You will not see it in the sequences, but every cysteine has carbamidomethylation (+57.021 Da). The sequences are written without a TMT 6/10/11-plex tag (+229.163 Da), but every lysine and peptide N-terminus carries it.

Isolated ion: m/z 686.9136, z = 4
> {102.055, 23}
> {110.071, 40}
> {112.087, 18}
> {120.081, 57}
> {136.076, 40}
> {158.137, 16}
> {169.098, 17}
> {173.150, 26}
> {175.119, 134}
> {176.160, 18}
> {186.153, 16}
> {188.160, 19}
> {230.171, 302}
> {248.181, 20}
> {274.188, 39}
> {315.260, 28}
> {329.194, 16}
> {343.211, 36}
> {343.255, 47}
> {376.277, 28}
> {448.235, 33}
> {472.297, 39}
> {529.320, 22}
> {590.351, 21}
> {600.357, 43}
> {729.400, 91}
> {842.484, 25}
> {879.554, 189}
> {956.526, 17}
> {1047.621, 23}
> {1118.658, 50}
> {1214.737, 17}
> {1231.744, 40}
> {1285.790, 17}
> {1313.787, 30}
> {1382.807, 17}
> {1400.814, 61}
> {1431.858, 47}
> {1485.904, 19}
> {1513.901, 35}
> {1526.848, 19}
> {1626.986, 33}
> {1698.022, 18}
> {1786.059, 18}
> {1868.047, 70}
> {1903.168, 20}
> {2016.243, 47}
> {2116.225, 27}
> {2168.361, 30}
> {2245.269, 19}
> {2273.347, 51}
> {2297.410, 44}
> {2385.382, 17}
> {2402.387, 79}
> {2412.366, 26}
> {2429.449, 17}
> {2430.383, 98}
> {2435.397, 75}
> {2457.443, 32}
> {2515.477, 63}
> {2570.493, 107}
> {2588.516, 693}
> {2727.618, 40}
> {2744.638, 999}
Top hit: LEGAEINKSLLALKECIR, probability 99%
Modified residues: only the fixed ones
Molecular formula: C113[13C]12H217N28[15N]3O34S
Calculated monoisotopic mass: 2743.6239 Da
Source protein: Kinesin-like protein KIF2A (KIF2A, O00139)
Residues: 476-493
Protein's organism: Homo sapiens
Fragment annotation: 2744.638 (prec) | 230.171 (intact tag) | 175.119 (y1) | 729.400 (b5) | 2402.387 (y17) | 1400.814 (b9) | 2273.347 (y16) | 1118.658 (y7) | 343.255 (b1) | 1431.858 (y10) | 2016.243 (y13) | 2297.410 (b15) | 600.357 (b4) | 1231.744 (y8) | 472.297 (b2) | 1513.901 (b10) | 448.235 (y3) | 1626.986 (b11) | 2457.443 (b16) | 2168.361 (b14) | 1313.787 (b8) | 315.260 (a1) | 842.484 (b6) | 1047.621 (y6) | 102.055 (imm E) | 529.320 (b3) | 1903.168 (y12) | 1485.904 (a10) | 1698.022 (b12) | 112.087 (imm R-NH3) | 956.526 (b7) | 1382.807 (b9-H2O) | 2429.449 (a16) | 1285.790 (a8) | 2385.382 (y17-NH3)

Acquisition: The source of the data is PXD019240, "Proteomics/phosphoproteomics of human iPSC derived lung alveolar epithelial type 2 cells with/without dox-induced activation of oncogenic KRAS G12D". The sample comes from Homo sapiens. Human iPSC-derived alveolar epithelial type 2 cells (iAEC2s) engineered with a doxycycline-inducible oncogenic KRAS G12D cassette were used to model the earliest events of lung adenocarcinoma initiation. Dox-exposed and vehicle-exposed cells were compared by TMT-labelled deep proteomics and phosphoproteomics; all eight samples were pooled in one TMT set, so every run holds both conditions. The digesting enzyme was trypsin. Source instrument: Q Exactive HF-X. These are deconvoluted peaks, so an ion of higher charge, the precursor included, can appear at its 1+ m/z.